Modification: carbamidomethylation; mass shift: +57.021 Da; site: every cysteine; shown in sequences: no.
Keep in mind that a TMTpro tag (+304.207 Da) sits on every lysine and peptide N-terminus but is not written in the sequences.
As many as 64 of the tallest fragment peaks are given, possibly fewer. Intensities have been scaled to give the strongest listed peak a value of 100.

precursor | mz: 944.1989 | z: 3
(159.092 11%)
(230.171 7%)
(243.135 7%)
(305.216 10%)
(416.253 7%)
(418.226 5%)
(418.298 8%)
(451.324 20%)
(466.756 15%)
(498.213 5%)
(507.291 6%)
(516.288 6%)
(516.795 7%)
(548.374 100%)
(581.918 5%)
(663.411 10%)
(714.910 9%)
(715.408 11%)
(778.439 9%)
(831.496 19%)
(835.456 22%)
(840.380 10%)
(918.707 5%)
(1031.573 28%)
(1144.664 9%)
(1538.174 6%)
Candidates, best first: {"LSSGEGPVLANVSELELPADPK": "90%"}
Elemental formula: C113[13C]14H210N26[15N]4O41; Calculated mass: 2829.5621 Da; Mass error: +4.5 ppm; Intensity explained: 70%; Source protein: Fibroblast growth factor receptor 3 (Fgfr3, Q61851); Precursor neutral mass: 2829.575 Da; Residues whose order the peaks leave open: S2-E5, P7-V8, A10-L17, P18-A19
Identified fragments:
548.374  y2
1031.573  b8
835.456  b6
451.324  y1
831.496  y5
305.216  whole tag
663.411  y3
778.439  b5
1144.664  b9
418.298  b1
416.253  y5^2
243.135  int(EL)

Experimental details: Source species: Mus musculus. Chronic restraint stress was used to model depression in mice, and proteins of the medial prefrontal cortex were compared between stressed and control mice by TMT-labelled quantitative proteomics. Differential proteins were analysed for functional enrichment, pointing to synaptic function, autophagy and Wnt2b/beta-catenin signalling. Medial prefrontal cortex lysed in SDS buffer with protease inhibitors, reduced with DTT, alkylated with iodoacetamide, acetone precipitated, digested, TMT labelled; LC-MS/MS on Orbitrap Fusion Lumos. Protein cleavage by trypsin. Mass spectrometer: Orbitrap Fusion Lumos.